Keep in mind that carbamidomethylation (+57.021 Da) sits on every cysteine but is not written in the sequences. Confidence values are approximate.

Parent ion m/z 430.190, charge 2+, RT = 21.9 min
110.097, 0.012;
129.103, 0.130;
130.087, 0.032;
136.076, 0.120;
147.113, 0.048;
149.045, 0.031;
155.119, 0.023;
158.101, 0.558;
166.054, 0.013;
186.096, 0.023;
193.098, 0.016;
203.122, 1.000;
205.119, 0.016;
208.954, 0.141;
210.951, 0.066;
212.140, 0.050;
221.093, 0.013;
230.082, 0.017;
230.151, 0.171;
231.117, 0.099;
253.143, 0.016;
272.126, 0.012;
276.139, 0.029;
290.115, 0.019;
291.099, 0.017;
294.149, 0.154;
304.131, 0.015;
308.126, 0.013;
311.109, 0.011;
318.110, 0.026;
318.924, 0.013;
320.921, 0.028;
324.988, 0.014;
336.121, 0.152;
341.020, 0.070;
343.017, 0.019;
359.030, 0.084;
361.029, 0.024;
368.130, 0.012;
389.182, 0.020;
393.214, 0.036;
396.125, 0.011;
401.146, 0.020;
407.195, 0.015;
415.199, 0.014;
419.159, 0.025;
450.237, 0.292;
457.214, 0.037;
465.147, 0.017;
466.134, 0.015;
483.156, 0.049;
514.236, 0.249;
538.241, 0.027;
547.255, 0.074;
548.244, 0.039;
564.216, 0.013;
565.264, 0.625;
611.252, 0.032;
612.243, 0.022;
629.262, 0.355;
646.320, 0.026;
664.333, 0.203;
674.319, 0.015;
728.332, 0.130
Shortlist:
- MVDGYM[+15.9949]K (99%)
Mods: oxidation on M6
Molecular formula: C36H58N8O12S2
Protein match: Histone-lysine N-methyltransferase SMYD1 (SMYD1, Q8NB12)
Position in protein: 377-383
Organism: Homo sapiens
Precursor neutral mass: 858.365 Da
Annotation:
110.097, 0.012 <unassigned>;
129.103, 0.130 <y1-H2O>;
130.087, 0.032 <y1-NH3>;
136.076, 0.120 <Imm-Y>;
147.113, 0.048 <y1>;
149.045, 0.031 <unassigned>;
155.119, 0.023 <unassigned>;
158.101, 0.558 <unassigned>;
166.054, 0.013 <unassigned>;
186.096, 0.023 <unassigned>;
193.098, 0.016 <internal GY-CO>;
203.122, 1.000 <a2>;
205.119, 0.016 <unassigned>;
208.954, 0.141 <unassigned>;
210.951, 0.066 <unassigned>;
212.140, 0.050 <unassigned>;
221.093, 0.013 <internal GY>;
230.082, 0.017 <unassigned>;
230.151, 0.171 <y2-CH4SO>;
231.117, 0.099 <b2>;
253.143, 0.016 <unassigned>;
272.126, 0.012 <internal VDG>;
276.139, 0.029 <y2-H2O>;
290.115, 0.019 <unassigned>;
291.099, 0.017 <unassigned>;
294.149, 0.154 <y2>;
304.131, 0.015 <unassigned>;
308.126, 0.013 <unassigned>;
311.109, 0.011 <internal YM[+15.9949]>;
318.110, 0.026 <unassigned>;
318.924, 0.013 <unassigned>;
320.921, 0.028 <unassigned>;
324.988, 0.014 <unassigned>;
336.121, 0.152 <internal DGY>;
341.020, 0.070 <unassigned>;
343.017, 0.019 <unassigned>;
359.030, 0.084 <unassigned>;
361.029, 0.024 <unassigned>;
368.130, 0.012 <internal GYM[+15.9949]>;
389.182, 0.020 <unassigned>;
393.214, 0.036 <y3-CH4SO>;
396.125, 0.011 <unassigned>;
401.146, 0.020 <unassigned>;
407.195, 0.015 <unassigned>;
415.199, 0.014 <unassigned>;
419.159, 0.025 <unassigned>;
450.237, 0.292 <y4-CH4SO>;
457.214, 0.037 <y3>;
465.147, 0.017 <unassigned>;
466.134, 0.015 <unassigned>;
483.156, 0.049 <internal DGYM[+15.9949]>;
514.236, 0.249 <y4>;
538.241, 0.027 <unassigned>;
547.255, 0.074 <unassigned>;
548.244, 0.039 <unassigned>;
564.216, 0.013 <unassigned>;
565.264, 0.625 <y5-CH4SO>;
611.252, 0.032 <y5-H2O>;
612.243, 0.022 <unassigned>;
629.262, 0.355 <y5>;
646.320, 0.026 <unassigned>;
664.333, 0.203 <y6-CH4SO>;
674.319, 0.015 <unassigned>;
728.332, 0.130 <y6>

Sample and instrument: The analysed material came from Homo sapiens. Proteolytic enzyme: trypsin. The method of fragmentation was HCD.